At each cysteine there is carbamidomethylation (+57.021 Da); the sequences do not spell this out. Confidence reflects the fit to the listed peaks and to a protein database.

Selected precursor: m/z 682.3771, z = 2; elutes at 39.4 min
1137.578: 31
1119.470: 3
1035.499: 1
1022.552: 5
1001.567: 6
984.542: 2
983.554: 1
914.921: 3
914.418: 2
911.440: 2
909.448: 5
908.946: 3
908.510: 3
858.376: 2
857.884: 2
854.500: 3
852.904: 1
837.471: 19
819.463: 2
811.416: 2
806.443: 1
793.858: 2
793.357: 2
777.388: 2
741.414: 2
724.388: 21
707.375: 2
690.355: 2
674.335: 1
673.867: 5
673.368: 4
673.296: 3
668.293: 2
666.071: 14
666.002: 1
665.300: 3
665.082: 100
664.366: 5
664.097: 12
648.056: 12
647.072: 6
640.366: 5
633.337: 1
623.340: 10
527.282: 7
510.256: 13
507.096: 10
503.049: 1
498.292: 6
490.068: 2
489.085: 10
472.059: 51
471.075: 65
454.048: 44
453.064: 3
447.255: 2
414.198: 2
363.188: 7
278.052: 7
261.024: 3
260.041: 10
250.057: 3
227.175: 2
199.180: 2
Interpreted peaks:
y3: 363.188
y4: 510.256
y5: 623.340
y6: 724.388
y7: 837.471
y8: 908.510
y9: 1022.552
y10: 1137.578
b2: 227.175
b5: 527.282
b6: 640.366
b7: 741.414
b8: 854.500
b9: 1001.567
y7-H2O: 819.463
b9-H2O: 983.554
b9-NH3: 984.542
a2: 199.180
p-H2O++: 673.368
p-NH3++: 673.867
internal IDNA: 414.198
Peptide call: IIDNAITLFSEK [confident, 99%]
Modified residues: none
Formula: C62H102N14O20
Precursor mass error: +0.1 ppm
Intensity explained: 27%
Organism: Staphylococcus aureus
Measured neutral mass: 1362.740 Da
Order taken from the database: S10-K12

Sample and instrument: In terms of species, the sample is from Staphylococcus aureus. Sample details: strain: USA300 JE2; material: cells; medium: tryptic soy agar with 100 mM MgCl2; time: 24 h growth; extract: streptavidin enrichment of probe-labelled proteins. For digestion, trypsin was used. MS instrument: LTQ Orbitrap | fragmentation: CID.